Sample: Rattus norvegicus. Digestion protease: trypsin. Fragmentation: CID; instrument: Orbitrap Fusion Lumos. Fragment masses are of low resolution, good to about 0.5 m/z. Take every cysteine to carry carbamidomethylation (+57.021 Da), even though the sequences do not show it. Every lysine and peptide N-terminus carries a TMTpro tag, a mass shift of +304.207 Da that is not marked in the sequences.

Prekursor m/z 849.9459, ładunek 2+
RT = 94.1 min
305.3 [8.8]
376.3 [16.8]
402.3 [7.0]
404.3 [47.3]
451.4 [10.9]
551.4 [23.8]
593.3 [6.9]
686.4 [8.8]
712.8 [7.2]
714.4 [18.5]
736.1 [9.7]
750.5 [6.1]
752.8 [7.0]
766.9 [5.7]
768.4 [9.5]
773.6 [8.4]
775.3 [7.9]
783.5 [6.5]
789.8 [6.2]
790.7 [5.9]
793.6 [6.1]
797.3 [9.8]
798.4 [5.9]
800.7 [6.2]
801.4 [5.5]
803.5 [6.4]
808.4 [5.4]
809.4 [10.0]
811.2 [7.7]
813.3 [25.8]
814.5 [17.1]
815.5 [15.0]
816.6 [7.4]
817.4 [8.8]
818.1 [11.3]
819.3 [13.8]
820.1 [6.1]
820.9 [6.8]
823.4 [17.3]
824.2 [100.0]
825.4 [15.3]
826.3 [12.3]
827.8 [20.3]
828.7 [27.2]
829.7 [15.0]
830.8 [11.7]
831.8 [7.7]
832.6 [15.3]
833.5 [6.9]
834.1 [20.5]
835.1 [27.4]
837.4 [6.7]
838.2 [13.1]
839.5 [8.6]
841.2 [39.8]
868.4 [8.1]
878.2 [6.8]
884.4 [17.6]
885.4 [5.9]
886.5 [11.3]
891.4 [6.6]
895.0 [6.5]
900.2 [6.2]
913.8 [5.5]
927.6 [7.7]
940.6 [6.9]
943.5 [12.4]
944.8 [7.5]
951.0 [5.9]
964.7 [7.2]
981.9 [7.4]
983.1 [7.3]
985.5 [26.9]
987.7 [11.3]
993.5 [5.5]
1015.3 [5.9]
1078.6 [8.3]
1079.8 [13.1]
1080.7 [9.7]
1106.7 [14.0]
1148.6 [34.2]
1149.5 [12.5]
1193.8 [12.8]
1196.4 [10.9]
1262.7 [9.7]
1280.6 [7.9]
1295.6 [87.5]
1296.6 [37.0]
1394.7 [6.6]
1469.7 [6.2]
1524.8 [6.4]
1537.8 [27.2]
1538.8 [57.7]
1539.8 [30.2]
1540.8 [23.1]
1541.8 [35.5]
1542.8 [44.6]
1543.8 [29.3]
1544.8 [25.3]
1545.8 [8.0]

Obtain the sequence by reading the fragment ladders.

With a charge of 2+, the precursor at m/z 849.9459 amounts to 1697.877 Da as a neutral molecule.

From a start of water plus a proton (19.018), the y ions read from the C-terminal end:
y ion 593.3: +574.3 = a stretch of undetermined residues
y ion 813.3: +220.0 = a gap, perhaps G + Y
y ion 884.4: +71.1 = A
y ion 985.5: +101.1 = T
y ion 1148.6: +163.1 = Y
y ion 1295.6: +147.0 = F
The last y ion falls 403.3 short of MH+, which corresponds to V with the terminal +304.21

b series (read from the N-terminus; start 1.007, a proton):
b1 404.3: +403.3 = V with the terminal +304.21
b2 551.4: +147.1 = F
b3 714.4: +163.0 = Y
b4 815.5: +101.1 = T
b5 886.5: +71.0 = A
b6 943.5: +57.0 = G
b7 1106.7: +163.2 = Y
b8 1193.8: +87.1 = S
b9 1280.6: +86.8 = S
b11 1524.8: +244.2 = a gap, perhaps D + E, or F + P, or L/I + M, or M(+15.99) + P
Difference between MH+ less water and the last b ion: 156.1 = R

From these steps alone: VFYTAGYSS[244.2]R.

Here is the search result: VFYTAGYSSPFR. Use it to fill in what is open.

244.2 = PF (calculated 244.121)
Calculated mass 1697.874 Da; observed 1697.877 Da.

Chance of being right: 99%
Assignments: 305.3 y2-NH3+, 376.3 a1+, 402.3 y3-NH3+, 404.3 b1+, 551.4 b2+, 593.3 y5+, 686.4 a3+, 714.4 b3+, 813.3 y7+, 814.5 y7+ 13C, 815.5 b4+, 816.6 b4+ 13C, 841.2 prec-H2O++, 884.4 y8+, 885.4 y8+ 13C, 886.5 b5+, 943.5 b6+, 985.5 y9+, 1078.6 a7+, 1106.7 b7+, 1148.6 y10+, 1149.5 y10+ 13C, 1193.8 b8+, 1262.7 b9-H2O+, 1280.6 b9+, 1295.6 y11+, 1296.6 y11+ 13C, 1524.8 b11+